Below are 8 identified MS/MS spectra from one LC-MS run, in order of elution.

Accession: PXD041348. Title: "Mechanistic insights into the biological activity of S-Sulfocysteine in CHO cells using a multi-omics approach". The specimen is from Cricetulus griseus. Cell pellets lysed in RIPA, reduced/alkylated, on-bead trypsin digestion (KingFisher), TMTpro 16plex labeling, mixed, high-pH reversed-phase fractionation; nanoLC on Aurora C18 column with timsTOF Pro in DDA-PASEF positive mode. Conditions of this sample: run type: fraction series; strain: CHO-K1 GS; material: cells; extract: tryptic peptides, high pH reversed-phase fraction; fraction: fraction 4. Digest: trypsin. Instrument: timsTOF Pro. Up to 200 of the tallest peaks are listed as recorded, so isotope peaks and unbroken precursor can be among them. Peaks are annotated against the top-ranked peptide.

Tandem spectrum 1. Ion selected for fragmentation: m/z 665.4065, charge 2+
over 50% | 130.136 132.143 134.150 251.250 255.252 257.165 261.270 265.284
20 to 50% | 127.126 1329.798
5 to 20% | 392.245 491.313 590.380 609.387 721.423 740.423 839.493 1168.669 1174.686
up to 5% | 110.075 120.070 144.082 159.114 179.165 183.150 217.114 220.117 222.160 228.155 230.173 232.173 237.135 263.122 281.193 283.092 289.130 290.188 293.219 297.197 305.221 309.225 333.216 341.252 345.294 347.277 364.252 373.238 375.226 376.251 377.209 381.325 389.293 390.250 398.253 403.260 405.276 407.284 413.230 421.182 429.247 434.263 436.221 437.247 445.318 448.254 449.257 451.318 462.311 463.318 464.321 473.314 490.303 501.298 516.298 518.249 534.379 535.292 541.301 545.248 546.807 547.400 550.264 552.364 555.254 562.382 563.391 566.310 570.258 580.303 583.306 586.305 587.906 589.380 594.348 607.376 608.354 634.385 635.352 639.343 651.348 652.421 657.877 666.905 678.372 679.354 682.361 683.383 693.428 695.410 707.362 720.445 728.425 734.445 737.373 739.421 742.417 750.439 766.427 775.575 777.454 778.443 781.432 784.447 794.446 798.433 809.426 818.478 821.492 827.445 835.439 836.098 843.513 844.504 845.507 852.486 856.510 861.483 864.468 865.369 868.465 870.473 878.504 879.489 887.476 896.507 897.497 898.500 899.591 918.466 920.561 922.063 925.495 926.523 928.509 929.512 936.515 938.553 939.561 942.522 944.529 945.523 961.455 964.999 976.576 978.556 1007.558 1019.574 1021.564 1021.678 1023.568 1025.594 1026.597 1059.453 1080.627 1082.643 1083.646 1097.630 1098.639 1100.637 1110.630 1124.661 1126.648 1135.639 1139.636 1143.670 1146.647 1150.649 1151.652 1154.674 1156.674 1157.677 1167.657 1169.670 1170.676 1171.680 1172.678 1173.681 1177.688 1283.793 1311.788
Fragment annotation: 134.150 -> reporter, 130.136 -> reporter, 132.143 -> reporter, 127.126 -> reporter, 1329.798 -> p, 590.380 -> b3, 740.423 -> y4, 609.387 -> y3, 721.423 -> b4, 839.493 -> y5, 392.245 -> b1, 491.313 -> b2, 451.318 -> y1, 778.443 -> b5, 463.318 -> a2, 879.489 -> b6, 562.382 -> a3, 552.364 -> y2, 364.252 -> a1, 693.428 -> a4, 861.483 -> b6-H2O, 464.321 -> a2 M+1
Rank 1: (tmtpro)-SVVMGTK(tmtpro)
P(correct): 0.90
Close rivals: n/a
PTMs: a TMTpro tag on the N-terminus and a TMTpro tag on K7
Formula: C46[13C]14H106N10[15N]4O16S
Calculated mass: 1328.7983 Da
Cleavages seen: 6 of 6

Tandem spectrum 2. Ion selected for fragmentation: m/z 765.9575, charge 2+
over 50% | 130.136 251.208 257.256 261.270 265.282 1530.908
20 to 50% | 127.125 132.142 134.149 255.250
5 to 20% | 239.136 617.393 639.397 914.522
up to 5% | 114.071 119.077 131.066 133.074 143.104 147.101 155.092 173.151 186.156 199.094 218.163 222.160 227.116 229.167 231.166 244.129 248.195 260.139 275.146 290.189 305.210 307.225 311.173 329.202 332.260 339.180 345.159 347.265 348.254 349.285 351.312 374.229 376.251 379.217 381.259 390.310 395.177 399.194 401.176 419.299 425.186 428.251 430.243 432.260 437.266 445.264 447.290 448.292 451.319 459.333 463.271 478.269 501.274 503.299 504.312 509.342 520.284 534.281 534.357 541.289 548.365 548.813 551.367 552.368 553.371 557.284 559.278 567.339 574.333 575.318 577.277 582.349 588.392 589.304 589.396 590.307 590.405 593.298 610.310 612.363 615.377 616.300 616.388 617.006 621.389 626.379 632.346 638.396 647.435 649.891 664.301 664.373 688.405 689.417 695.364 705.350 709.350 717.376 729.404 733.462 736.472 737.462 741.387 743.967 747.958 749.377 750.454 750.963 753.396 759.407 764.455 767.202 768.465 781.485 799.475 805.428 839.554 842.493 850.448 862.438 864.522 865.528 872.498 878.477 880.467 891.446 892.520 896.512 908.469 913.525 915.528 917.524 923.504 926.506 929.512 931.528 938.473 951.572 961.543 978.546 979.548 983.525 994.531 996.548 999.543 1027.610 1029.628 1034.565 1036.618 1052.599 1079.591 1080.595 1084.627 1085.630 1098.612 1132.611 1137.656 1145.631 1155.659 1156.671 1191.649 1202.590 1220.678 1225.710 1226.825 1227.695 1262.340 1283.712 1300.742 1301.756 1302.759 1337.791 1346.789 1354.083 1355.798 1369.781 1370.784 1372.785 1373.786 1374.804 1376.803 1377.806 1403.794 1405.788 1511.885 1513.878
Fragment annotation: 1530.908 -> p, 130.136 -> reporter, 134.149 -> reporter, 127.125 -> reporter, 132.142 -> reporter, 914.522 -> y5, 617.393 -> b4, 639.397 -> y3, 504.312 -> b3, 376.251 -> b1, 892.520 -> b6, 589.396 -> a4, 1155.659 -> y8, 447.290 -> b2, 552.368 -> y2, 451.319 -> y1, 1084.627 -> y7, 979.548 -> b7, 1080.595 -> b8, 1027.610 -> y6, 348.254 -> a1, 896.512 -> y5-H2O, 534.357 -> y2-H2O, 1156.671 -> y8 M+1, 1137.656 -> y8-H2O, 961.543 -> b7-H2O, 1085.630 -> y7 M+1, 590.405 -> a4 M+1, 864.522 -> a6, 448.292 -> b2 M+1, 915.528 -> y5 M+1, 621.389 -> y3-H2O, 1052.599 -> a8, 553.371 -> y2 M+1, 419.299 -> a2
Rank 1: (tmtpro)-AAGIFQSTK(tmtpro)
P(correct): 0.90
Close rivals: n/a
PTMs: a TMTpro tag on the N-terminus and a TMTpro tag on K9
Formula: C57[13C]14H117N13[15N]4O19
Calculated mass: 1529.9063 Da
Cleavages seen: 7 of 8

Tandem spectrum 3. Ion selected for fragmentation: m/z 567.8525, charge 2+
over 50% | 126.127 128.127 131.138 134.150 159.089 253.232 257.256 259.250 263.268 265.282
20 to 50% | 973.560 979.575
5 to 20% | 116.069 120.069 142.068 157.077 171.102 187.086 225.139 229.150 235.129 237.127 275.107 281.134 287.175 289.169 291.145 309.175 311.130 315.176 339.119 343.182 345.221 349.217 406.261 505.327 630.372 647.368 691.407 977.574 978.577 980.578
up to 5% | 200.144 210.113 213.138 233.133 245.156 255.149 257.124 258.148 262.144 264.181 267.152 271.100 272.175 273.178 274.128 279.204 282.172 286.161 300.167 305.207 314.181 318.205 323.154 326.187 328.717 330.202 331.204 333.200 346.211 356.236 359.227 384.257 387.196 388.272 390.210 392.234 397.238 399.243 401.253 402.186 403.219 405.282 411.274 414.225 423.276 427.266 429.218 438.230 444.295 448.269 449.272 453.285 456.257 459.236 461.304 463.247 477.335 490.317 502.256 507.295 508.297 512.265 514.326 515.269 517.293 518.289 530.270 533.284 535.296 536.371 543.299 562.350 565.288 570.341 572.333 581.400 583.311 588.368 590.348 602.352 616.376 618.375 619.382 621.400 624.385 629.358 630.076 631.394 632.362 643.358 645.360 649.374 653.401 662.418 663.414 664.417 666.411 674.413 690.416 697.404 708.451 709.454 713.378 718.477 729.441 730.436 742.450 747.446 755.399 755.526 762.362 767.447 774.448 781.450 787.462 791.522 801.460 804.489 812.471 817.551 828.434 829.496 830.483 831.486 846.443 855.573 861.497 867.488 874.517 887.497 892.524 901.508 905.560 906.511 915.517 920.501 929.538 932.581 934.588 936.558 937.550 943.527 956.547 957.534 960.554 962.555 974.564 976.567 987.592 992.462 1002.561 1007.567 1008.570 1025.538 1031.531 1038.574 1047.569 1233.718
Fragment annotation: 159.089 -> imm. W, 128.127 -> reporter, 131.138 -> reporter, 126.127 -> reporter, 134.150 -> reporter, 505.327 -> b2, 691.407 -> b3, 630.372 -> y5, 406.261 -> b1, 477.335 -> a2, 331.204 -> y3, 663.414 -> a3, 804.489 -> b4, 444.295 -> y4, 664.417 -> a3 M+1, 427.266 -> y4-NH3, 729.441 -> y6, 314.181 -> y3-NH3
Rank 1: (tmtpro)-TVWIVGR
P(correct): 0.90
Close rivals: n/a
PTMs: a TMTpro tag on the N-terminus
Formula: C47[13C]7H88N12[15N]2O12
Calculated mass: 1133.6882 Da
Cleavages seen: 4 of 6

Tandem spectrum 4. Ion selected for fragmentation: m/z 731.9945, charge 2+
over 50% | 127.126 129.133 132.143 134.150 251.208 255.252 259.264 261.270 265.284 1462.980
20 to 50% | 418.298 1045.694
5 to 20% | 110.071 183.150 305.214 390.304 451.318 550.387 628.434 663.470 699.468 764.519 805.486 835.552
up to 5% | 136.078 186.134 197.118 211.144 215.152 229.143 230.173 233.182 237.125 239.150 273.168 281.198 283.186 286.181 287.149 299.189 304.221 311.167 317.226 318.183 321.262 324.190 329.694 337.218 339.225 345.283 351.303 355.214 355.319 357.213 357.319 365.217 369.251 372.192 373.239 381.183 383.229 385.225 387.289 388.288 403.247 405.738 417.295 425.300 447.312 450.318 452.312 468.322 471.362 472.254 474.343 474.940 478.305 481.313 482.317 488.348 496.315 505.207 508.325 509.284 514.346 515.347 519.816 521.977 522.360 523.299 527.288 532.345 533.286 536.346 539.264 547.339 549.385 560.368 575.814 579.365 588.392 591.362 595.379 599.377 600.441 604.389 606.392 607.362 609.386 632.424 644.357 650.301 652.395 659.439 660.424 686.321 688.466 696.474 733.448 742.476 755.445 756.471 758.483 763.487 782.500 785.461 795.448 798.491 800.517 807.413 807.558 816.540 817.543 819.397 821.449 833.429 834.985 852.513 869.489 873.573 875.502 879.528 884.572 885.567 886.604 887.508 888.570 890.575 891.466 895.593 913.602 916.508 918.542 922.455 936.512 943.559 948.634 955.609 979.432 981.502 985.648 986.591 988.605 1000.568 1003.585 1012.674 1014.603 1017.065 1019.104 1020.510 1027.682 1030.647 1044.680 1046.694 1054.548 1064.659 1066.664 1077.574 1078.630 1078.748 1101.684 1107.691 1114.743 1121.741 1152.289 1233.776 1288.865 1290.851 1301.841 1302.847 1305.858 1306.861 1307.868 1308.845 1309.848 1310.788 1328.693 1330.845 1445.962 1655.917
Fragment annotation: 1462.980 -> p, 129.133 -> reporter, 132.143 -> reporter, 134.150 -> reporter, 127.126 -> reporter, 418.298 -> b1, 1045.694 -> y7, 550.387 -> y2, 451.318 -> y1, 390.304 -> a1, 835.552 -> y5, 764.519 -> y4, 305.214 -> whole tag, 628.434 -> b3, 699.468 -> b4, 663.470 -> y3, 800.517 -> b5, 913.602 -> b6, 1012.674 -> b7, 1046.694 -> y7 M+1, 782.500 -> b5-H2O, 895.593 -> b6-H2O, 515.347 -> b2, 1027.682 -> y7-H2O, 600.441 -> a3, 948.634 -> y6, 514.346 -> y7-H2O^2
Rank 1: (tmtpro)-LPLATIVK(tmtpro)
P(correct): 0.99
Close rivals: n/a
PTMs: a TMTpro tag on the N-terminus and a TMTpro tag on K8
Formula: C57[13C]14H125N11[15N]4O16
Calculated mass: 1461.9780 Da
Cleavages seen: 7 of 7

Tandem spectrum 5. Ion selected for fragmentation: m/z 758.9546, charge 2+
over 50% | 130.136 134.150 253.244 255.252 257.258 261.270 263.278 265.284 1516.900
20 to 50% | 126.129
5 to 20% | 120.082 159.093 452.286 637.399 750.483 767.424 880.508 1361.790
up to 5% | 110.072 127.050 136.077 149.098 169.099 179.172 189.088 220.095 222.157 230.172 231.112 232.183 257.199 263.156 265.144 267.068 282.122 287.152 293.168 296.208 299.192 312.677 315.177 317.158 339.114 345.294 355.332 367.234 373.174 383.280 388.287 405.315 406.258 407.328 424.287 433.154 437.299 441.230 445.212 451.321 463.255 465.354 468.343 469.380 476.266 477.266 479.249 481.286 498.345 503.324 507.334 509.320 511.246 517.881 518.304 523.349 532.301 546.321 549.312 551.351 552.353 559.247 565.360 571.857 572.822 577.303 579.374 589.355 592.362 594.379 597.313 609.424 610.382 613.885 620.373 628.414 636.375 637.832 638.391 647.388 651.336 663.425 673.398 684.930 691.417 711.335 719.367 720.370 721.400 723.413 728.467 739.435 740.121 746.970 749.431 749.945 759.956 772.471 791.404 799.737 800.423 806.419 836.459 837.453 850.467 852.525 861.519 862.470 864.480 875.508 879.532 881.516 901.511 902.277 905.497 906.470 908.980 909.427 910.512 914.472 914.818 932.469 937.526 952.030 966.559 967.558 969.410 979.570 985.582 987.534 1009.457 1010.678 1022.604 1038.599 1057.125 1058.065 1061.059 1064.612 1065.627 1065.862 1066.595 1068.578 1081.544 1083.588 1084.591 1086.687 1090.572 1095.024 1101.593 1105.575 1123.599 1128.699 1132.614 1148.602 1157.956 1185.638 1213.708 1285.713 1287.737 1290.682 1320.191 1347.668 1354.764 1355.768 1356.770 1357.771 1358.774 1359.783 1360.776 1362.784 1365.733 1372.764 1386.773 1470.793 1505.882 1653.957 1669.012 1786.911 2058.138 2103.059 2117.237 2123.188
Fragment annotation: 1516.900 -> p, 134.150 -> reporter, 130.136 -> reporter, 126.129 -> reporter, 880.508 -> b5, 767.424 -> b4, 637.399 -> y2, 452.286 -> b1, 750.483 -> y3, 120.082 -> imm. F, 159.093 -> imm. W, 966.559 -> y5, 451.321 -> y1, 551.351 -> b2, 1066.595 -> b6, 638.391 -> b3, 749.945 -> p-H2O^2, 1065.627 -> y6, 879.532 -> y4, 739.435 -> a4, 861.519 -> y4-H2O, 1038.599 -> a6, 424.287 -> a1, 881.516 -> b5 M+1, 967.558 -> y5 M+1, 552.353 -> b2 M+1, 620.373 -> b3-H2O, 610.382 -> a3
Rank 1: (tmtpro)-FVSELWK(tmtpro)
P(correct): 0.90
Close rivals: n/a
PTMs: a TMTpro tag on the N-terminus and a TMTpro tag on K7
Formula: C61[13C]14H115N11[15N]4O17
Calculated mass: 1515.8946 Da
Cleavages seen: 6 of 6

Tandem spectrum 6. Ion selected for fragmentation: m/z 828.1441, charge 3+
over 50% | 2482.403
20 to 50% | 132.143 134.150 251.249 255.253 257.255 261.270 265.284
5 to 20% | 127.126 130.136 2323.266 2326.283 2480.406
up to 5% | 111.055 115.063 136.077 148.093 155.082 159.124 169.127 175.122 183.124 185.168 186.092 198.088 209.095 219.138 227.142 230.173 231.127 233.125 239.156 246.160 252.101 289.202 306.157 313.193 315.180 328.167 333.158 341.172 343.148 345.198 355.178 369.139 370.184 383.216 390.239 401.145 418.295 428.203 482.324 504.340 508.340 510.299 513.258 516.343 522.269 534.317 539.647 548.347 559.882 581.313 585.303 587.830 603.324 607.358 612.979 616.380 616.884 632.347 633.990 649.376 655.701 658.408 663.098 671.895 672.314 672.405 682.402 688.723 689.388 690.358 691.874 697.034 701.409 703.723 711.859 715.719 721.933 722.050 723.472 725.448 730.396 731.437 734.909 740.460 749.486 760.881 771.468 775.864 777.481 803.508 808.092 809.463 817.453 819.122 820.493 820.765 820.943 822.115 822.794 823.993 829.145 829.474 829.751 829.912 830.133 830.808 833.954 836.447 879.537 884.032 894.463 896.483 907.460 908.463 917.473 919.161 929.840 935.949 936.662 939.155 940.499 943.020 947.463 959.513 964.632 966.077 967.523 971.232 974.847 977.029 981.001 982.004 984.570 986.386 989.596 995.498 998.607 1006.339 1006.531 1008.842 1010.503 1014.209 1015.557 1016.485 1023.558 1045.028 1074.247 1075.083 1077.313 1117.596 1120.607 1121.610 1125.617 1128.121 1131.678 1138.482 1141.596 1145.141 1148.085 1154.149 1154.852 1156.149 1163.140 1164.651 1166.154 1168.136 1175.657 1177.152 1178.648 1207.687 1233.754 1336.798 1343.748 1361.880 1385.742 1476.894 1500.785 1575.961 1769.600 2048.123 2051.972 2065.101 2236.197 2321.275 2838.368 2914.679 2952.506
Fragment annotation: 2482.403 -> p, 134.150 -> reporter, 132.143 -> reporter, 130.136 -> reporter, 127.126 -> reporter, 175.122 -> y1, 964.632 -> b3, 1575.961 -> b9, 1476.894 -> b8, 682.402 -> b7^2, 2065.101 -> y16, 616.884 -> b6^2, 1006.531 -> y9, 907.460 -> y8, 908.463 -> y8 M+1, 418.295 -> b1, 823.993 -> b10^2, 2048.123 -> y16-NH3, 936.662 -> a3, 967.523 -> y15-NH3^2, 1500.785 -> y14-H2O, 504.340 -> a2, 585.303 -> y5-NH3
Rank 1: (tmtpro)-INK(tmtpro)PGNMIVAFSNLAER
P(correct): 0.90
Close rivals: n/a
PTMs: a TMTpro tag on the N-terminus and a TMTpro tag on K3
Formula: C98[13C]14H186N26[15N]4O30S
Calculated mass: 2481.4023 Da
Cleavages seen: 8 of 16

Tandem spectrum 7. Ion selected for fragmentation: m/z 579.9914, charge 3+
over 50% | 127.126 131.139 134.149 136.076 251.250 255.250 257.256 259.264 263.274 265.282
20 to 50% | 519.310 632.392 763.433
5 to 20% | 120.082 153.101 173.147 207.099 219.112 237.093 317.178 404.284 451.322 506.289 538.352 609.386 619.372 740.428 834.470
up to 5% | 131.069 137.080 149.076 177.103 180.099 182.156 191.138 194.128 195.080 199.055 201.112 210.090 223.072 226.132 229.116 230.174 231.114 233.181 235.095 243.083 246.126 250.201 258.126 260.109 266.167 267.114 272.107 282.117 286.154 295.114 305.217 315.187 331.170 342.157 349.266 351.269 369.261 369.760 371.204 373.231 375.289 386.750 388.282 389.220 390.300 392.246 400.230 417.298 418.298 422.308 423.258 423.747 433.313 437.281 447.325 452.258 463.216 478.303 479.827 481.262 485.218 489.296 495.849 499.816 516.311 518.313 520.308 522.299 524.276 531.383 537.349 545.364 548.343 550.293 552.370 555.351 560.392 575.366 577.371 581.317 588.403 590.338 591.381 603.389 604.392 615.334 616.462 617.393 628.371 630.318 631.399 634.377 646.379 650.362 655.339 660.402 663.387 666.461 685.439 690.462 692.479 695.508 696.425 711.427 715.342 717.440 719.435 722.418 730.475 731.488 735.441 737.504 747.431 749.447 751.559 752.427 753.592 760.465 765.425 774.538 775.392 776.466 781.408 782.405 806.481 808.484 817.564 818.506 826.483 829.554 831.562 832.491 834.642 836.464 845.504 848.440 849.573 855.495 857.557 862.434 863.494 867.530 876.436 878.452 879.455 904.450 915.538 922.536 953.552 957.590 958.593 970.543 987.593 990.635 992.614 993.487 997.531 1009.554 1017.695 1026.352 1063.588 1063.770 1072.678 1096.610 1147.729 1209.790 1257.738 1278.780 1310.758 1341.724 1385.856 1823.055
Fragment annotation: 134.149 -> reporter, 131.139 -> reporter, 127.126 -> reporter, 120.082 -> imm. F, 506.289 -> b2, 619.372 -> b3, 650.362 -> y5, 878.452 -> y7, 747.431 -> b4, 879.455 -> y7 M+1, 591.381 -> a3, 392.246 -> b1, 719.435 -> a4, 522.299 -> y4, 781.408 -> y6
Rank 1: (tmtpro)-SNLQLPMQFLSR
P(correct): 0.90
Close rivals: n/a
PTMs: a TMTpro tag on the N-terminus
Formula: C71[13C]7H129N19[15N]2O21S
Calculated mass: 1736.9568 Da
Cleavages seen: 8 of 11

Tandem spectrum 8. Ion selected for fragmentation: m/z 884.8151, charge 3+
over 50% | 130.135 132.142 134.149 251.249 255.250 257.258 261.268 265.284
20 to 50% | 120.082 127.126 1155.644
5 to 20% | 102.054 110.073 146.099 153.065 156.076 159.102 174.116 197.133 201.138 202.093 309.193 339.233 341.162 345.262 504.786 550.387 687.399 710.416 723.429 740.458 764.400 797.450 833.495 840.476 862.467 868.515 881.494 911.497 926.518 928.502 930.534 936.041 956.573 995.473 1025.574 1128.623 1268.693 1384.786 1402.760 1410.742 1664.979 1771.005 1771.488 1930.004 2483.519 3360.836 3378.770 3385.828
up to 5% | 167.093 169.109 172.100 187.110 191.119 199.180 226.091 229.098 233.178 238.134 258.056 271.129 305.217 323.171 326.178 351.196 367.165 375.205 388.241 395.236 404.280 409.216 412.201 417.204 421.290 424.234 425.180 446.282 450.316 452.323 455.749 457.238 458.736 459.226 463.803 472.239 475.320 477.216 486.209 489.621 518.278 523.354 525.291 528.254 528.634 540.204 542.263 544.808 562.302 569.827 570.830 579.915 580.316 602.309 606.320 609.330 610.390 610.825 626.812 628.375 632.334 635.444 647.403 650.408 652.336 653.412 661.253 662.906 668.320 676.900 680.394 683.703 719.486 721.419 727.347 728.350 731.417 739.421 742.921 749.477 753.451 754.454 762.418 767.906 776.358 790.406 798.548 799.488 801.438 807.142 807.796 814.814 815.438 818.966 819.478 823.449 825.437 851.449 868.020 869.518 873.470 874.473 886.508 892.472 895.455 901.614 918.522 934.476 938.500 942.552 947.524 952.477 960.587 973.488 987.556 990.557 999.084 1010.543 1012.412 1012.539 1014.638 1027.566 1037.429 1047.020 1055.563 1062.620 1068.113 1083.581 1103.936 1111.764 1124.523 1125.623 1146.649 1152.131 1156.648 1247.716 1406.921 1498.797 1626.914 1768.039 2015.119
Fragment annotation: 132.142 -> reporter, 134.149 -> reporter, 130.135 -> reporter, 127.126 -> reporter, 120.082 -> imm. F, 840.476 -> b5, 911.497 -> y5, 1268.693 -> b9, 710.416 -> y3, 797.450 -> y4, 550.387 -> y2, 102.054 -> imm. E, 1012.539 -> y6, 721.419 -> b4-H2O, 1125.623 -> y7
Rank 1: (tmtpro)-SFSLTSVELQMLTNSC(cam)VK(tmtpro)
P(correct): 0.90
Close rivals: n/a
PTMs: a TMTpro tag on the N-terminus, carbamidomethylation on C16 and a TMTpro tag on K18
Formula: C103[13C]14H196N24[15N]4O36S2
Calculated mass: 2651.4160 Da
Cleavages seen: 8 of 17